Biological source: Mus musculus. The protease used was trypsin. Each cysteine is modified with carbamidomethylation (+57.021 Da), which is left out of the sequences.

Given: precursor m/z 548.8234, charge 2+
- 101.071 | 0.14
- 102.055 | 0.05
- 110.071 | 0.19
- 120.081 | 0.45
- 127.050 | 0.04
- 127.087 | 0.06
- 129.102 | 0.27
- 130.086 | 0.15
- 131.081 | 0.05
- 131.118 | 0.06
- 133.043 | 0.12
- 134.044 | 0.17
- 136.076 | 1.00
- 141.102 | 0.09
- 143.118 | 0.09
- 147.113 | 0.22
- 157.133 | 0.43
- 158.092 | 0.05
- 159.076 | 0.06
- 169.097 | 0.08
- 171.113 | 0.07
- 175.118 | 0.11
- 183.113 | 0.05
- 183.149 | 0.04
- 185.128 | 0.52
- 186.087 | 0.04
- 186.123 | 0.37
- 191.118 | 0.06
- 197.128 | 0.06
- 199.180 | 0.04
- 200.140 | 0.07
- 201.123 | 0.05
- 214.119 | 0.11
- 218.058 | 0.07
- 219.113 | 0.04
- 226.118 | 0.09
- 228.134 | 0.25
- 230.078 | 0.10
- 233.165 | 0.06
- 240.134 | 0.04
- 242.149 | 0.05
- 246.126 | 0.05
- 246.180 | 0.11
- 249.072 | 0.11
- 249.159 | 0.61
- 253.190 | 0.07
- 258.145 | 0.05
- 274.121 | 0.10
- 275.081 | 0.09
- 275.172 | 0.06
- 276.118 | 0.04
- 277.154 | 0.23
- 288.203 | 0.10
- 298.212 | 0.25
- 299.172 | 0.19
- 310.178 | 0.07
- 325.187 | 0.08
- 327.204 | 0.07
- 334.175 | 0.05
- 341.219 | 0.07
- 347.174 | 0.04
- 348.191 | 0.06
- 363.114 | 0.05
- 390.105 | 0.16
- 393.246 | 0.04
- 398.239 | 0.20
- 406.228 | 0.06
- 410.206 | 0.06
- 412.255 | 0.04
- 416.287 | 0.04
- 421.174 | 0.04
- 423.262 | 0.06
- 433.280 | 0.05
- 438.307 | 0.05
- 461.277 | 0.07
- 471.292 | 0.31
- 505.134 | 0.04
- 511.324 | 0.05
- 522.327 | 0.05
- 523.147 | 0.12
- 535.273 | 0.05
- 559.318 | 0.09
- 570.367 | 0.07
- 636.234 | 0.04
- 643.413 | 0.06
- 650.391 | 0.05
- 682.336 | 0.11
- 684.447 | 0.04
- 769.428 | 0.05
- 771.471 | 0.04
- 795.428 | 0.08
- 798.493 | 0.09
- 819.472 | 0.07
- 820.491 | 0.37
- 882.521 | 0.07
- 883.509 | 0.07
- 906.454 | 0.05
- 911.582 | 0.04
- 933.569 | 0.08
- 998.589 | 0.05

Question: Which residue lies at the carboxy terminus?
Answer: It is lysine (K).

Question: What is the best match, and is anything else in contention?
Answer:
* YLGLQVIYK - 0.99

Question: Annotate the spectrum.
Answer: 101.07 -> immonium Q | 129.10 -> y1-H2O | 130.09 -> y1-NH3 | 136.08 -> immonium Y | 147.11 -> y1 | 249.16 -> a2 | 277.15 -> b2 | 299.17 -> GLQ internal | 310.18 -> y2 | 334.18 -> b3 | 341.22 -> LQV internal | 398.24 -> GLQV internal | 406.23 -> y3-NH3 | 412.26 -> LGLQ internal | 423.26 -> y3 | 522.33 -> y4 | 650.39 -> y5 | 820.49 -> y7 | 933.57 -> y8
Further peaks fit a co-eluting peptide: ALLYLCGGDD, 2+, precursor 548.75. Ions: 134.04 -> y1 | 185.13 -> b2 | 249.07 -> y2 | 298.21 -> b3 | 363.11 -> y4 | 461.28 -> b4 | 523.15 -> y5